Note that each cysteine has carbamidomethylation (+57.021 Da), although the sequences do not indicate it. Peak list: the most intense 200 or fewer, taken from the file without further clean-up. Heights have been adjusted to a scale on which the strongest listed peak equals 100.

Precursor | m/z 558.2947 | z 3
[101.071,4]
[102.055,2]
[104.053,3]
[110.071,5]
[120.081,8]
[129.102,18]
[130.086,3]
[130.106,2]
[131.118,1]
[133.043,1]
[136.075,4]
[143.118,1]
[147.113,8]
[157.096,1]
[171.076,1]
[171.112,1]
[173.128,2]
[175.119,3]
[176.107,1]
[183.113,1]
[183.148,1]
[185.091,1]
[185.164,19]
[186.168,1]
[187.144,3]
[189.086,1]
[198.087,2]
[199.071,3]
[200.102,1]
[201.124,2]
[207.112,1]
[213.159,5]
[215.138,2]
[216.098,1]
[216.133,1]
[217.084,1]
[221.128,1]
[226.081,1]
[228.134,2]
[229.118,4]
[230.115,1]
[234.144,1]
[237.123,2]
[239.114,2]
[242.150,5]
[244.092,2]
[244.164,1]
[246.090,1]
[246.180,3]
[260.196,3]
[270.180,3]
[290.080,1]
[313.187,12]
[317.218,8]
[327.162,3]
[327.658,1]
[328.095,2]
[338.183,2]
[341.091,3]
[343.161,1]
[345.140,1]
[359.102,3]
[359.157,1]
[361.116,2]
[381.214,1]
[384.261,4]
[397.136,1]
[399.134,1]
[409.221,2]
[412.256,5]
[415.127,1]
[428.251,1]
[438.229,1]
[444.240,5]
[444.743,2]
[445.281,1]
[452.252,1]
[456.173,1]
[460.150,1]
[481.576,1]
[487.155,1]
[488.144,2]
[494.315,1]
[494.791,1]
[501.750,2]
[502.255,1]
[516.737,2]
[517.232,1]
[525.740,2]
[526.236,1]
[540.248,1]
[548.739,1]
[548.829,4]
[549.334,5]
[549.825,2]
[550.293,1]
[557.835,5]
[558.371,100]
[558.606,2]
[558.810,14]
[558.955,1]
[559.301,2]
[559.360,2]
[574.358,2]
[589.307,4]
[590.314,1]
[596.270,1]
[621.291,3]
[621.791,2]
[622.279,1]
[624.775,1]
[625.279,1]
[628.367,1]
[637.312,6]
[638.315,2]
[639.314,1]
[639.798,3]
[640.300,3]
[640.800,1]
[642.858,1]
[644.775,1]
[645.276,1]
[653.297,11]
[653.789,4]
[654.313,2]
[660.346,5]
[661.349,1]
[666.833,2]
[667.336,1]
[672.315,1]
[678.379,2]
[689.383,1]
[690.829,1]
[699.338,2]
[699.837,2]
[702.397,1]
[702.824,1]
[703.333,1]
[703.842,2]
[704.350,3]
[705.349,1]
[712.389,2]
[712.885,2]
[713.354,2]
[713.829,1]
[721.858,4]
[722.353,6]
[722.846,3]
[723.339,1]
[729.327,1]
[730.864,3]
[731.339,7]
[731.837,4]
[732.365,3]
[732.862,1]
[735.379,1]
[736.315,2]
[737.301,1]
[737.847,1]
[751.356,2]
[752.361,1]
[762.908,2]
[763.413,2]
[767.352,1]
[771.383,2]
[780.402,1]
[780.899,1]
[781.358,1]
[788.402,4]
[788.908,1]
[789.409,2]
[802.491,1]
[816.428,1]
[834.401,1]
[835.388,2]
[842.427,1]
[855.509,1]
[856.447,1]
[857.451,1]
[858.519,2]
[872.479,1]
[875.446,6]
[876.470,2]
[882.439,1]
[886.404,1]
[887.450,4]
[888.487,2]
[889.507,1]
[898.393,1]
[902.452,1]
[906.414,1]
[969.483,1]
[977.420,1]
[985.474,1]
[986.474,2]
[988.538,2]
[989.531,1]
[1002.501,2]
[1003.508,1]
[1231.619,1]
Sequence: LVQTNEIGEDGKEIK
Confidence in the match: 99%
Modifications: none | Monoisotopic mass: 1671.8679 Da | Error: -3.4 ppm | Matched intensity: 17% | Backbone bonds with an ion: 10 of 14 | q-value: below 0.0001 | Precursor neutral mass: 1671.862 Da | Order taken from the database: N5-E6, G8-E9, G11-E13
Explained peaks:
147.113	y_1+
260.196	y_2+
574.358	y_5+
689.383	y_6+
875.446	y_8+
438.229	y_8++
988.538	y_9+
1231.619	y_11+
666.833	y_12++
730.864	y_13++
780.402	y_14++
213.159	b_2+
129.102	y_1-H2O+
130.086	y_1-NH3+
721.858	y_13-H2O++
722.353	y_13-NH3++
185.164	a_2+
101.071	Imm-Q
102.055	Imm-E
130.106	y_1-H2O+ M+1
186.168	a_2+ M+1
667.336	y_12++ M+1
780.899	y_14++ M+1
Another precursor seems to contribute: LDVQAHAFSK, 2+, precursor 558.29. Ions: b_2+ 229.118, y_2+ 234.144, y_3+ 381.214, y_4+ 452.252, y_5+ 589.307, y_6+ 660.346, b_7+ 735.379, y_7+ 788.402, b_9+ 969.483, y_9+ 1002.501

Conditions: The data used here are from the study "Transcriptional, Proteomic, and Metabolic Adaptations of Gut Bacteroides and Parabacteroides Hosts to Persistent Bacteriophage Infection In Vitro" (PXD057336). Digestion of the proteins employed trypsin. The fragmentation method was HCD, and the measurements were made on Orbitrap Exploris 480.